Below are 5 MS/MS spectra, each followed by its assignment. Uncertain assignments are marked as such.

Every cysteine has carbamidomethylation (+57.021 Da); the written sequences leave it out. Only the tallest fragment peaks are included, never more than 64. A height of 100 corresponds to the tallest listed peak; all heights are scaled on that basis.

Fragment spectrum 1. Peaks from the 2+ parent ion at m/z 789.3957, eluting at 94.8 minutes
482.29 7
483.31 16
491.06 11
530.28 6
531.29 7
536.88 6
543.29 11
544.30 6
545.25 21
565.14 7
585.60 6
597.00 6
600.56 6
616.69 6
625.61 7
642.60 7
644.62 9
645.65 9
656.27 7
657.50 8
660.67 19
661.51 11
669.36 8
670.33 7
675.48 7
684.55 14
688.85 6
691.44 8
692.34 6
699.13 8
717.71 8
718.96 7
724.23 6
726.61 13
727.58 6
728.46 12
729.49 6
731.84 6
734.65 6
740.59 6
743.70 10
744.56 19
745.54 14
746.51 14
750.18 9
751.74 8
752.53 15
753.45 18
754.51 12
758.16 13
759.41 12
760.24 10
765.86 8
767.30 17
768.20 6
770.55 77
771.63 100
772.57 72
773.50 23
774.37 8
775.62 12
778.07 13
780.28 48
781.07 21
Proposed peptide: none found

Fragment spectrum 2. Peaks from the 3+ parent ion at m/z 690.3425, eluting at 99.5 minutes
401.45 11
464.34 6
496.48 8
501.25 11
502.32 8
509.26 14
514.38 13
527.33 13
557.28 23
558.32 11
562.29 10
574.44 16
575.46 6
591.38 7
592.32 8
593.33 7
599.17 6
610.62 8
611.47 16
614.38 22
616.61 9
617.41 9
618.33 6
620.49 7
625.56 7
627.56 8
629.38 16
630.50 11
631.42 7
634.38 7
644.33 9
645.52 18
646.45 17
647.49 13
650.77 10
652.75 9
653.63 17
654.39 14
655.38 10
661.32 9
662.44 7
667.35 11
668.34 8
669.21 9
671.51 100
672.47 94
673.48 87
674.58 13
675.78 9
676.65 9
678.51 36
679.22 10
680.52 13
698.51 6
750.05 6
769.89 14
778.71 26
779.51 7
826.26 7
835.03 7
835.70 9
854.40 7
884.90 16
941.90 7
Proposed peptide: STLVLGEGATEAEISM(ox)TSTR
Estimated probability: 0.50
Alternatives: none close
Peaks accounted for: 401.45 (b4), 464.34 (y4), 496.48 (b5-H2O), 514.38 (b5), 611.47 (y5), 698.51 (y6), 750.05 (y14 2+), 778.71 (y15 2+), 835.03 (y16 2+), 884.90 (y17 2+)

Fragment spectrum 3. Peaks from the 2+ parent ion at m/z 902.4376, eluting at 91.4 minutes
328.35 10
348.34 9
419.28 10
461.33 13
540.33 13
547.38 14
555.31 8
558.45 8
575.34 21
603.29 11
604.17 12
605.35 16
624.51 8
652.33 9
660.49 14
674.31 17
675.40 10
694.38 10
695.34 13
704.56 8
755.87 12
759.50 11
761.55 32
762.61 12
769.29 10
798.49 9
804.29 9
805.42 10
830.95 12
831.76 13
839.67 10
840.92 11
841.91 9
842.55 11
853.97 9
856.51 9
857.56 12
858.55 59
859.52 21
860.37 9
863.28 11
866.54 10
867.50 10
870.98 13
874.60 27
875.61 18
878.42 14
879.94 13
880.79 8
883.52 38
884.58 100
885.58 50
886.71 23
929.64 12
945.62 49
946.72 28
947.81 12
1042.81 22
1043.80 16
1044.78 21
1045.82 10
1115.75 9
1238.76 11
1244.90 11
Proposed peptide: AACEQQAVALTLQEDR with an M+1 precursor
Estimated probability: 0.90
Alternatives: none close
Source protein: Protein PAXX (PAXX, Q9BUH6)
Peaks accounted for: 419.28 (y3), 547.38 (y4), 558.45 (y10 2+), 660.49 (y5), 759.50 (b7), 761.55 (y6), 762.61 (y6 isotope), 857.56 (y7-NH3 or y15-H2O 2+), 858.55 (b8), 859.52 (b8 isotope), 866.54 (y15 2+), 874.60 (y7), 875.61 (y7 isotope), 929.64 (b9), 945.62 (y8), 946.72 (y8 isotope), 1044.78 (y9), 1045.82 (y9 isotope), 1115.75 (y10), 1238.76 (b12-H2O)

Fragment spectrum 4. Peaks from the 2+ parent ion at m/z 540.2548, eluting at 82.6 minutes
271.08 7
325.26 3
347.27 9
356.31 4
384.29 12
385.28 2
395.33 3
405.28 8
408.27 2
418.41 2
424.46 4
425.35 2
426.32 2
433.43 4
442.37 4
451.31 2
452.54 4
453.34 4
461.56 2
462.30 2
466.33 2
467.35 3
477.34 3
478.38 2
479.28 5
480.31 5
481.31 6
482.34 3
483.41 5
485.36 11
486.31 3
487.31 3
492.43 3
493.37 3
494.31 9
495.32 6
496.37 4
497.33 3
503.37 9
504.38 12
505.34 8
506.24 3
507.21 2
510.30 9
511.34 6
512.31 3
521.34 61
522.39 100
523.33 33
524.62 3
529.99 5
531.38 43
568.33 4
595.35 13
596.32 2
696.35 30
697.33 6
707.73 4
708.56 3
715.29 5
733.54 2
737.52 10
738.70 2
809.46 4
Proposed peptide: (fo)-ELLTTM(ox)GDR
Estimated probability: 0.85
Alternatives: none close
Peaks accounted for: 347.27 (y3), 356.31 (a3), 384.29 (b3), 385.28 (b3 isotope), 405.28 (y7 2+), 467.35 (b4-H2O), 485.36 (b4), 486.31 (b4 isotope), 494.31 (y4), 531.38 (prec-H2O 2+), 568.33 (b5-H2O), 595.35 (y5), 596.32 (y5 isotope), 696.35 (y6), 697.33 (y6 isotope), 809.46 (y7)

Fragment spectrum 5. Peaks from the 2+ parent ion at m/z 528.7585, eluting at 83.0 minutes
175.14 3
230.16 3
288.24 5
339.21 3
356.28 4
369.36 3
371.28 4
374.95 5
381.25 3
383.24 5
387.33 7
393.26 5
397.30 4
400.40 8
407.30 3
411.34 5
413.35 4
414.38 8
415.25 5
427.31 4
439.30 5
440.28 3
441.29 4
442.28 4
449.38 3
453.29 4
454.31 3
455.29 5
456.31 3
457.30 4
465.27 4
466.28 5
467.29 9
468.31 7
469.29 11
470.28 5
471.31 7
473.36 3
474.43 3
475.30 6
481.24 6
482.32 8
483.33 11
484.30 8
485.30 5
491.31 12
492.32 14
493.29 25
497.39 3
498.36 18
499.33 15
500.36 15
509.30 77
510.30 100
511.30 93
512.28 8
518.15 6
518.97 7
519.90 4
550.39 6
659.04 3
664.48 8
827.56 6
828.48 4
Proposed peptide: N(deam)NYNYVIR
Estimated probability: 0.60
Alternatives: NN(deam)YNYVIR - 0.30
Source protein: Secreted frizzled-related protein 3 (FRZB, Q92765)
Peaks accounted for (top candidate): 175.14 (y1), 230.16 (b2), 288.24 (y2), 369.36 (y3-H2O), 387.33 (y3), 393.26 (b3), 414.38 (y6 2+), 550.39 (y4), 664.48 (y5), 827.56 (y6), 828.48 (y6 isotope)

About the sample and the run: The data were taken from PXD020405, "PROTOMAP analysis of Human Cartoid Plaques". Species: Homo sapiens. Proteins were proteolysed with trypsin. The spectra were recorded with CID fragmentation. Low-resolution MS/MS; allow 0.5 m/z on fragment masses.